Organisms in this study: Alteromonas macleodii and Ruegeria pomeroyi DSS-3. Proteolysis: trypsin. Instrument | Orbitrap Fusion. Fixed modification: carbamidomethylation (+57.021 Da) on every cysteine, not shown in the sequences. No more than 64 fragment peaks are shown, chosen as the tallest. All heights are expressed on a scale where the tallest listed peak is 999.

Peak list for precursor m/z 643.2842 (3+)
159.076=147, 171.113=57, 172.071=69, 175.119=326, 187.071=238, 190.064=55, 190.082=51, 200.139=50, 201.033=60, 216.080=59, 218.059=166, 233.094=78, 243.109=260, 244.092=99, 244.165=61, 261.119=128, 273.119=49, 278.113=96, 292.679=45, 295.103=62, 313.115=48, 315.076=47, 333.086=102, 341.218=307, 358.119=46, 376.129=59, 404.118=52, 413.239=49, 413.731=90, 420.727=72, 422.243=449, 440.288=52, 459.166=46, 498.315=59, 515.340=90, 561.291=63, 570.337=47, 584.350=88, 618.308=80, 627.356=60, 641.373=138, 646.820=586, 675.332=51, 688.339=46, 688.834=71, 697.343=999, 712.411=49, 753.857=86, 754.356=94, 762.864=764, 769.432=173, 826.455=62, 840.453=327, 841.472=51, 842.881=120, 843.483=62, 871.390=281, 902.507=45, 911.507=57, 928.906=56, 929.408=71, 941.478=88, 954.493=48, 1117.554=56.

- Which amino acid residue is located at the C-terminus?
  Arginine, i.e. R.

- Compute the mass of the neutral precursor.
  By the relation M = (m/z − 1.00728) × 3, M is 1926.831 Da.

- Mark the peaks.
  a2 (159.076) | internal GN (172.071) | y1 (175.119) | b2 (187.071) | internal GC-CO (190.064) | internal GC (218.059) | internal MT (233.094) | b3 (244.092) | internal TGN (273.119) | internal NY (278.113) | internal DGC (333.086) | a4 (376.129) | b4 (404.118) | y7-H2O^2+ (413.239) | y7-NH3^2+ (413.731) | y7^2+ (422.243) | y4-NH3 (498.315) | y4 (515.340) | y9^2+ (561.291) | y10^2+ (618.308) | y5-NH3 (627.356) | y11^2+ (646.820) | y12-H2O^2+ (688.339) | y12-NH3^2+ (688.834) | y12^2+ (697.343) | y13-H2O^2+ (753.857) | y13-NH3^2+ (754.356) | y13^2+ (762.864) | y7-NH3 (826.455) | y14^2+ (842.881) | y7 (843.483) | y15^2+ (871.390) | y16^2+ (928.906) | y16^2+ isotope (929.408) | y8-NH3 (941.478)

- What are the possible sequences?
  ADGCMTGNYDQAEALRR (high)

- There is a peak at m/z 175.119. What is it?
  The ion y1 accounts for m/z 175.119: the last residue (R), charge 1+.

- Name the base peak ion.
  m/z 697.343 = y12^2+; the last 12 residues (TGNYDQAEALRR), charge 2+.

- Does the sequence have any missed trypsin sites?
  missed=1; after R16.